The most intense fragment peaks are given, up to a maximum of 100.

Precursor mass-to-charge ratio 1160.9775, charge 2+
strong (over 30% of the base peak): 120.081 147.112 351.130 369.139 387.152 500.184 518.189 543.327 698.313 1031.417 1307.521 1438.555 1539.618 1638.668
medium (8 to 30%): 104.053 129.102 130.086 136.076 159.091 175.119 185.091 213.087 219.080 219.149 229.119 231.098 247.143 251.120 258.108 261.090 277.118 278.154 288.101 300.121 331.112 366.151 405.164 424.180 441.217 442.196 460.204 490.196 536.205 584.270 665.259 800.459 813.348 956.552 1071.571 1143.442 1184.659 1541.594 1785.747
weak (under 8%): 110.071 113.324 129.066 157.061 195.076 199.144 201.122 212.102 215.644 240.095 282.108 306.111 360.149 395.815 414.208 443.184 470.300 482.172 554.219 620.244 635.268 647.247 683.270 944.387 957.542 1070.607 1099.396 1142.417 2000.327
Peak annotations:
M immonium	104.053
F immonium	120.081
y1-H2O	129.102
y1-NH3	130.086
Y immonium	136.076
y1	147.112
VT internal	201.122
b2-H2O	213.087
SM internal	219.080
FV-CO internal	219.149
b2	231.098
FV internal	247.143
NE(+14.02) internal	258.108
FE internal	277.118
y2	278.154
SSM-H2O internal	288.101
b3-H2O	300.121
SSM internal	306.111
SMF internal	366.151
b4-H2O	387.152
b4	405.164
y3	441.217
b5-H2O	518.189
b5	536.205
y4	584.270
b6-H2O	665.259
b6	683.270
y5	698.313
y6	813.348
y7	944.387
y8	1031.417
y9-NH3	1143.442
y10	1307.521
y11	1438.555
y12	1539.618
y13	1638.668
y14	1785.747
Best candidate: ETSSMFVTMFESMDNE(+14.02)YMK, probability 90%
PTMs: methylation on E16 | Precursor error: -0.1 ppm | Intensity explained: 63% | Backbone bonds with an ion: 15 of 18 | From protein: Phosphoenolpyruvate-protein phosphotransferase (ptsI, P08838) | Taxon: Bacillus subtilis | Precursor neutral mass: 2319.940 Da | Order taken from the database: E1-T2, F10-E11

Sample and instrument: Origin (species): Bacillus subtilis subsp. subtilis str. 168. Sample details: strain: 168. Digested with trypsin. Spectra were acquired on Q Exactive.